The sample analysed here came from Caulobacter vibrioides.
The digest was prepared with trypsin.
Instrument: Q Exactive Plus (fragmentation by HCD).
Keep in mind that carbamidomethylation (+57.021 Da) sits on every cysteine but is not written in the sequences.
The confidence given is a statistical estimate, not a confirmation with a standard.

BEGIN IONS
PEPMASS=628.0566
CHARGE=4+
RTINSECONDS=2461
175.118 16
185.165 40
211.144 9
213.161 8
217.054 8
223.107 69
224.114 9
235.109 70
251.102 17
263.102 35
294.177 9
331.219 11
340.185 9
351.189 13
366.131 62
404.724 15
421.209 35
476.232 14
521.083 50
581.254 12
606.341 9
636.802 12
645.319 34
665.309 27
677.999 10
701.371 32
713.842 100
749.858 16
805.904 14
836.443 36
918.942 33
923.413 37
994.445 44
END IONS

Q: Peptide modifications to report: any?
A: No, none.

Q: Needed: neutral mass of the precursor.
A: 2508.197 Da [(m/z − 1.00728) × 4].

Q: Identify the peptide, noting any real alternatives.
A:
1) SYDIPPPELAPGGEYDFSKDRR: firm, 99%

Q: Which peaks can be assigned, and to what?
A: 175.118: y(1), 211.144: internal-IP, 223.107: a(2), 235.109: internal-FS, 251.102: b(2), 263.102: internal-DF, 331.219: y(2), 340.185: internal-PEL, 366.131: b(3), 404.724: y(6)++, 421.209: internal-PPPE, 476.232: y(12)+++, 636.802: y(10)++, 645.319: y(17)+++, 665.309: y(11)++, 713.842: y(12)++, 805.904: y(14)++, 918.942: y(16)++

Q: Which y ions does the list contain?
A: y1, y2, y6, y10, y11, y12, y14, y16 and y17.

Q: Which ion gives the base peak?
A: m/z 713.842, ion y(12)++, the last 12 residues (PGGEYDFSKDRR), charge 2+.

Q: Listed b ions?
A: b2 and b3.